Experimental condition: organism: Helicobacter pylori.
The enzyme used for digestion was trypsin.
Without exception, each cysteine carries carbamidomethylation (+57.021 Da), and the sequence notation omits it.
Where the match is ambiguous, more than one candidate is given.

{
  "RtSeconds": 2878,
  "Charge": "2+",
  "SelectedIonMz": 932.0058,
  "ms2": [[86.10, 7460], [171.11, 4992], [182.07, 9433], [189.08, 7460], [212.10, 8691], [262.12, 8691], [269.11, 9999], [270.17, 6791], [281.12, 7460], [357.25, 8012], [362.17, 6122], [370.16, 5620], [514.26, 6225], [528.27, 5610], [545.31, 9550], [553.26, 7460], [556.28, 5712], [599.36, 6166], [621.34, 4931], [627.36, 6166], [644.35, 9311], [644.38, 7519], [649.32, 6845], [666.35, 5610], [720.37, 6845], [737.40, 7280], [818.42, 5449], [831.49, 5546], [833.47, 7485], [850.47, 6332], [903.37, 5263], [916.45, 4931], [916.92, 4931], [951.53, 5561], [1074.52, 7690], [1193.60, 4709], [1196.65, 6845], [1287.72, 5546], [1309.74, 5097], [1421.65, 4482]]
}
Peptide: VAVFNLPNLNNLAITSY
Confidence: 65%
Explained peaks: 370.16 -> y3, 171.11 -> b2, 644.38 -> b6, 1196.65 -> b11, 1309.74 -> b12, 514.26 -> b5-17, 627.36 -> b6-17, 951.53 -> b9-17, 86.10 -> imm(L/I)